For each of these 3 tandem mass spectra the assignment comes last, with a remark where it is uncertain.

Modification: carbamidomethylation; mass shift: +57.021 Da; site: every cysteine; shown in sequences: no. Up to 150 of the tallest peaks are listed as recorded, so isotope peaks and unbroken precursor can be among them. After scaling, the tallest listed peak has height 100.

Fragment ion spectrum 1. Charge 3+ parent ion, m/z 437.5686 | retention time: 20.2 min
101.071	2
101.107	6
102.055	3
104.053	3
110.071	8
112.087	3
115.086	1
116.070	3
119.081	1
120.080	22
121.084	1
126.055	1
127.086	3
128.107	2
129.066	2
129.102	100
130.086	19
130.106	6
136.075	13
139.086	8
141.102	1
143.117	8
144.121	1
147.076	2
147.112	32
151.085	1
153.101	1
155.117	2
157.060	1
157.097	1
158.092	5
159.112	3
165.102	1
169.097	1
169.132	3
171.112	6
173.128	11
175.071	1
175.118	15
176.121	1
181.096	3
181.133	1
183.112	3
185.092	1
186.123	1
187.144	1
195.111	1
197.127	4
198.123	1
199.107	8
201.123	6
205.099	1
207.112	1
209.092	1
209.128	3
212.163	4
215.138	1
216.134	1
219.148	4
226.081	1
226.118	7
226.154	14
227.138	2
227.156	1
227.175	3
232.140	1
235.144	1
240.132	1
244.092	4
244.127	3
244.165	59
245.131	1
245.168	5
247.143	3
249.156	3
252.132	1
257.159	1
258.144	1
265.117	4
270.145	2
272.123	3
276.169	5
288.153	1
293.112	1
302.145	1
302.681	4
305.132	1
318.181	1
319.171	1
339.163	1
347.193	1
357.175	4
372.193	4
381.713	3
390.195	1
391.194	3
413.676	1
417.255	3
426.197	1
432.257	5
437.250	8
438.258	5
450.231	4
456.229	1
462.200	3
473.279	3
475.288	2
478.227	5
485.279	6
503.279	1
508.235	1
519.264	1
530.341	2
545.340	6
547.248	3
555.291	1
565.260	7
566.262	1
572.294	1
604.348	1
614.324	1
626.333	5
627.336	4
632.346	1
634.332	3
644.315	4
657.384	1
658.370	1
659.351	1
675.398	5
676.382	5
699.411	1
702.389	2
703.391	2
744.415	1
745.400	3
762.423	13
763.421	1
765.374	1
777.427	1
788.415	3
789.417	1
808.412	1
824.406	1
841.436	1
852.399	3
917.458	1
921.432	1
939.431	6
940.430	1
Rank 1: KSSSISSFKDPK
P(correct): 0.90
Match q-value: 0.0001
Taxon: Homo sapiens
Order not shown by the fragments: K1-S2, S6-F8, K9-D10
Identified fragments: 147.112 (y(1)); 244.165 (y(2)); 808.412 (y(7)); 216.134 (b(2)); 390.195 (b(4)); 503.279 (b(5)); 824.406 (b(8)); 129.102 (y(1)-H2O); 130.086 (y(1)-NH3); 226.154 (y(2)-H2O); 227.138 (y(2)-NH3); 235.144 (y(4)-H2O++); 703.391 (y(6)-H2O); 198.123 (b(2)-H2O); 199.107 (b(2)-NH3); 372.193 (b(4)-H2O); 485.279 (b(5)-H2O); 572.294 (b(6)-H2O); 101.107 (a(1)); 475.288 (a(5)); 270.145 (int. SSI-H2O); 288.153 (int. SSI); 450.231 (int. SSFK); 478.227 (int. SFKD); 120.080 (immonium F); 121.084 (immonium F iso1); 130.106 (y(1)-H2O iso1); 227.156 (y(2)-H2O iso1); 245.168 (y(2) iso1)

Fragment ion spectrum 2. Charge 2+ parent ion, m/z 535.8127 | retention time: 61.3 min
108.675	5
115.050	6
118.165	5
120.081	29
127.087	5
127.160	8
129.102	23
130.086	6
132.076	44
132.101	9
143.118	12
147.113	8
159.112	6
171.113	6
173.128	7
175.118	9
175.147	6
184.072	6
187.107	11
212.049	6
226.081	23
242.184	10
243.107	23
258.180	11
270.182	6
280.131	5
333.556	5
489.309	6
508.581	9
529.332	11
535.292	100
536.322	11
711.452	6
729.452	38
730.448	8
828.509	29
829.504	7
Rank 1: no peptide assigned

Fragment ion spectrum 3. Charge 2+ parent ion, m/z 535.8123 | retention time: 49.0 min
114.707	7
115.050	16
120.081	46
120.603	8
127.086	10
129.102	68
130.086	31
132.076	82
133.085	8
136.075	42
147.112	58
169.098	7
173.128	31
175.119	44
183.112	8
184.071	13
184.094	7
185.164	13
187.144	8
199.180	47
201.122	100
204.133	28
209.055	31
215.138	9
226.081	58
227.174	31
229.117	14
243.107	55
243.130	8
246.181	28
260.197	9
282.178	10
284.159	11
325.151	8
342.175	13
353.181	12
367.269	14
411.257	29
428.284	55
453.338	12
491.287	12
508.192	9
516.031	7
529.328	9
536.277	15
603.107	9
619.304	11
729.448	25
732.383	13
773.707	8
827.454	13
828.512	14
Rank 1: unassigned

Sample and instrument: The study's record names Mycobacterium tuberculosis and Homo sapiens. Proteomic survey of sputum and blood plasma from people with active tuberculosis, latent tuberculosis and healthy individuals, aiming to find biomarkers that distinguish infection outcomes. The sample: extract: FASP tryptic digest. Cleaved with trypsin. Acquisition: HCD on Q Exactive.